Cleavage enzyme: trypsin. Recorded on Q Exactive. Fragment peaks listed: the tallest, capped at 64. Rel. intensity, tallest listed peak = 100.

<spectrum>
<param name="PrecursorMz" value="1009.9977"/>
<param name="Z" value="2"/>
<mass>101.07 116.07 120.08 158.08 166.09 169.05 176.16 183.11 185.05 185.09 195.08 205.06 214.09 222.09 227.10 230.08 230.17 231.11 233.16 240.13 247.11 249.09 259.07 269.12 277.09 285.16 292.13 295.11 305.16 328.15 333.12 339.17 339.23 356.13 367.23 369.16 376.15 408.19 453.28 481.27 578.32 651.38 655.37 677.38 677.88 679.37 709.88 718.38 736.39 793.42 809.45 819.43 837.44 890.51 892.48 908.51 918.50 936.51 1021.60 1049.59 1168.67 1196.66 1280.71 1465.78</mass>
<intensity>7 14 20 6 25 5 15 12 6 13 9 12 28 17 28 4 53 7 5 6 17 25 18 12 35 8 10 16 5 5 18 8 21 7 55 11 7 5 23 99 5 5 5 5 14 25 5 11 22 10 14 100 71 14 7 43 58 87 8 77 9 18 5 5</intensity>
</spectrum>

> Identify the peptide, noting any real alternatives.
[TMT6plex]-HNPTGTVLFM[Oxidation]GQVM[Oxidation]EP (0.99)

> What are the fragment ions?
{"y1": 116.07, "imm. F": 120.08, "internal-M[Oxidation]G": 205.06, "y2-H2O": 227.10, "tag ion": 230.17, "internal-VM[Oxidation]": 247.11, "internal-M[Oxidation]E-CO": 249.09, "internal-M[Oxidation]E-H2O": 259.07, "internal-M[Oxidation]E": 277.09, "internal-GQV": 285.16, "internal-FM[Oxidation]": 295.11, "y3-CH4SO": 328.15, "internal-M[Oxidation]GQ": 333.12, "a1": 339.23, "b1": 367.23, "internal-VM[Oxidation]E": 376.15, "internal-LFM[Oxidation]": 408.19, "a2": 453.28, "b2": 481.27, "b3": 578.32, "a4": 651.38, "b4": 679.37, "b5-H2O": 718.38, "b5": 736.39, "a6": 809.45, "b6-H2O": 819.43, "b6": 837.44, "a7": 908.51, "b7-H2O": 918.50, "b7": 936.51, "a8": 1021.60, "b8": 1049.59, "a9": 1168.67, "b9": 1196.66}

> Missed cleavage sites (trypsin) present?
Missed cleavages: none.